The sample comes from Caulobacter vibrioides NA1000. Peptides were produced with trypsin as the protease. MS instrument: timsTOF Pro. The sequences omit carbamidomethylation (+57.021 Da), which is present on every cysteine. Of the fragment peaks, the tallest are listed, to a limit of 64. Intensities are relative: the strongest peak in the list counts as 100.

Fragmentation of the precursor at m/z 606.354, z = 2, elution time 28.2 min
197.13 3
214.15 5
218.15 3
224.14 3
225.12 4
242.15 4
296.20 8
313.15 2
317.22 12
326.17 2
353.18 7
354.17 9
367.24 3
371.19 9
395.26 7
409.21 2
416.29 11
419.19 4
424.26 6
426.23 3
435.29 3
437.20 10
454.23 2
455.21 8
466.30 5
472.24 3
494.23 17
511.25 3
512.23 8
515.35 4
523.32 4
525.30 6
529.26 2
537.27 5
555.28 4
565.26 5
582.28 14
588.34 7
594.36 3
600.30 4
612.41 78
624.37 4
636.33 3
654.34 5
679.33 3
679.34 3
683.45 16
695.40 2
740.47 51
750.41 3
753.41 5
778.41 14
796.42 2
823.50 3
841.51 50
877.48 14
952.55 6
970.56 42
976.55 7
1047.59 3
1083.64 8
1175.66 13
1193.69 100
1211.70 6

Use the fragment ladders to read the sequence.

Precursor (2+) at m/z 606.354: neutral mass 1210.693 Da.

y ions, from the C-terminus, starting at water plus a proton (19.018):
y2 218.15: +199.13 = a gap that could be A + K
y3 317.22: +99.07 = V
y4 416.29: +99.07 = V
y5 515.35: +99.06 = V
y6 612.41: +97.06 = P
y7 683.45: +71.04 = A
y8 740.47: +57.02 = G
y9 841.51: +101.04 = T
y10 970.56: +129.05 = E
y11 1083.64: +113.08 = L/I
Subtracting the last y ion from MH+: 128.06 = Q

From a start of one proton (1.007), the b ions read from the N-terminal end:
b2 242.15: +241.14 = a gap that could be L/I + Q
b3 371.19: +129.04 = E
b4 472.24: +101.05 = T
b5 529.26: +57.02 = G
b6 600.30: +71.04 = A
b8 796.42: +196.12 = a gap that could be P + V

These singly charged ions give only part of the sequence: QLETGAPVVV<gap 199.13>. L = Leu or Ile.

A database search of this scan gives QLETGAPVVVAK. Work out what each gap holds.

The gap of 199.13 is AK, calculated 199.132.
Calculated mass 1210.692 Da; observed 1210.693 Da.

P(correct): 99%
Peak assignments: internal PV = 197.13 | a2 = 214.15 | y2 = 218.15 | b2-H2O = 224.14 | b2-NH3 = 225.12 | b2 = 242.15 | internal PVV = 296.20 | y3 = 317.22 | b3-H2O = 353.18 | b3-NH3 = 354.17 | internal APVV = 367.24 | b3 = 371.19 | internal PVVV = 395.26 | y4 = 416.29 | b4-H2O = 454.23 | b4-NH3 = 455.21 | internal PVVVA = 466.30 | b4 = 472.24 | b5-H2O = 511.25 | b5-NH3 = 512.23 | y5 = 515.35 | b5 = 529.26 | b6-H2O = 582.28 | b6 = 600.30 | y6 = 612.41 | b7-H2O = 679.34 | y7 = 683.45 | y8 = 740.47 | b8-H2O = 778.41 | b8 = 796.42 | y9-H2O = 823.50 | y9 = 841.51 | b9-H2O = 877.48 | y10-H2O = 952.55 | y10 = 970.56 | b10-H2O = 976.55 | b11-H2O = 1047.59 | y11 = 1083.64 | p = 1211.70